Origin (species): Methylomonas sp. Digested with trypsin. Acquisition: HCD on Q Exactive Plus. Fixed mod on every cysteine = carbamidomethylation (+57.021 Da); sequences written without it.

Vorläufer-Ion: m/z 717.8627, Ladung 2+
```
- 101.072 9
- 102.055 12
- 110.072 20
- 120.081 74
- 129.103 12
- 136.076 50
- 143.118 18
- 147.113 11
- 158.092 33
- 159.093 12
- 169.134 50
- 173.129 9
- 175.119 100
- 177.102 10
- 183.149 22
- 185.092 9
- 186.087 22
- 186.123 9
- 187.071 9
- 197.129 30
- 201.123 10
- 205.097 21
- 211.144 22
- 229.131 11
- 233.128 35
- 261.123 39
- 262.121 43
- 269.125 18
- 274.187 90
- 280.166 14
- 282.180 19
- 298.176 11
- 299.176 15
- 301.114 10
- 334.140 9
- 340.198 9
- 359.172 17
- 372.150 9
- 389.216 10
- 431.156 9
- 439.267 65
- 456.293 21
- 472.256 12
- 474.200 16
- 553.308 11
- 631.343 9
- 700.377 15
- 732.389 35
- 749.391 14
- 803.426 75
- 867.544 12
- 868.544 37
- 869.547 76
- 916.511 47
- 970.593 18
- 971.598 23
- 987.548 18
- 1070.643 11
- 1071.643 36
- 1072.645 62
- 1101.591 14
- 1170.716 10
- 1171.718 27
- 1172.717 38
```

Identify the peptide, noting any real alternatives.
{"FGENALATIEDVR": "confident, 99%"}

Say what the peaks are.
y1 (175.119), y2 (274.187), y3 (389.216), y5 (631.343), y6 (732.389), y7 (803.426), y8 (916.511), y9 (987.548), y10 (1101.591), b2 (205.097), b3 (334.140), y1-NH3 (158.092), b4-NH3 (431.156), a2 (177.102), int(GEN) (301.114), int(GENA) (372.150), imm. E (102.055), imm. F (120.081)